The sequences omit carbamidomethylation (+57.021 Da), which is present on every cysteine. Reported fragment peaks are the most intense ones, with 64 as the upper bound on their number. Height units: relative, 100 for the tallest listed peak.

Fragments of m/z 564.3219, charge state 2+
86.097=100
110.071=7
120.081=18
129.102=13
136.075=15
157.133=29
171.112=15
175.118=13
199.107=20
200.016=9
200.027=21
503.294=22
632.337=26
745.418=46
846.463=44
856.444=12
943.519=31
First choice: ALPTLESLQR - secure, 99%
Chemical formula: C49H86N14O16
Calculated mass: 1126.6346 Da
Error: -4.8 ppm
Matched intensity: 78%
Bonds covered: 6 of 9
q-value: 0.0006
Source protein: phosphatidylinositol-3,4,5-trisphosphate 5-phosphatase (INPP5D, A7MBK3)
Species: Bos taurus
Stretches of unproven order: A1-L2, S7-Q9
Peak labels:
175.118,y1 +R
503.294,y4 +SLQ
632.337,y5 +E
745.418,y6 +L
846.463,y7 +T
943.519,y8 +P
157.133,a2
171.112,int(PT-CO)
199.107,int(PT)
86.097,Imm-L/I

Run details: Taxon: Bos taurus. Experimental condition: strain: TBL20 (BL20 infected with Theileria annulata Hissar); material: extracellular vesicles from culture supernatant; treatment: Theileria annulata infection; time: 12 hours conditioning; medium: RPMI with 20% EV-depleted fetal calf serum; extract: ultracentrifugation EV pellet, tryptic digest. Peptides were generated by digestion with trypsin. Instrument = Q Exactive.